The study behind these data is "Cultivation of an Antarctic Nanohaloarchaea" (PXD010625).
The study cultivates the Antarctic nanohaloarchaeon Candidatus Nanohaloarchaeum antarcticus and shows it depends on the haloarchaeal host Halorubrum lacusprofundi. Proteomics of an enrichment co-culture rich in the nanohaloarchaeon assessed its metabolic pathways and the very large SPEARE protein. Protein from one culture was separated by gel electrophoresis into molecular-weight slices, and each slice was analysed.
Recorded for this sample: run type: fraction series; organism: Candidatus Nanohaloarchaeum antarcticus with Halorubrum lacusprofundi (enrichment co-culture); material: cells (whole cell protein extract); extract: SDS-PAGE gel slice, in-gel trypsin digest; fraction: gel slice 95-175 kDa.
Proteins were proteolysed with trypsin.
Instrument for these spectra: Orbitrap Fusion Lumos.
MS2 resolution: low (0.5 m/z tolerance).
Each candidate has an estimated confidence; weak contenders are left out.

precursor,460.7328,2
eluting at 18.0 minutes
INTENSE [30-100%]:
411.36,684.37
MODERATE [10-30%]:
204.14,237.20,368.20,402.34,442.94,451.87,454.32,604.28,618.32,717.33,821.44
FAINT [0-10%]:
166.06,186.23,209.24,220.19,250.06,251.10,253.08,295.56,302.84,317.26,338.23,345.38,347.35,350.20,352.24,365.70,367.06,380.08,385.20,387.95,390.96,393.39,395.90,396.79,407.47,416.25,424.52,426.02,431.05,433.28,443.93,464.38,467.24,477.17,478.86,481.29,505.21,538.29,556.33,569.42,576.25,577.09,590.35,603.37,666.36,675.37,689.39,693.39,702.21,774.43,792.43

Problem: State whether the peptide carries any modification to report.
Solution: Nope.

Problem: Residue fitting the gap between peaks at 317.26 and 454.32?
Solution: The interval measures 137.06 and matches histidine (H), residue mass 137.06.

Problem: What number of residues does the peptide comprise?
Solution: It contains 8 residues.

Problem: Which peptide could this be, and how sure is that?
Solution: VHDDHIGK
Est. probability: 0.99
Runners-up: none

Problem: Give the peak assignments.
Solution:
- y2-H2O, 186.23
- y2, 204.14
- a2, 209.24
- b2, 237.20
- y3, 317.26
- b3, 352.24
- y7-H2O++, 402.34
- y7++, 411.36
- precursor-H2O++, 451.87
- y4, 454.32
- b4, 467.24
- y5, 569.42
- a5, 576.25
- b5, 604.28
- y6-H2O, 666.36
- y6, 684.37
- a6, 689.39
- b6, 717.33
- b7, 774.43
- y7, 821.44

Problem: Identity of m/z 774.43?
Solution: m/z 774.43 corresponds to b7, i.e. the first 7 residues (VHDDHIG), charge 1+.

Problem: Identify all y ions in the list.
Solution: y2, y3, y4, y5, y6 and y7.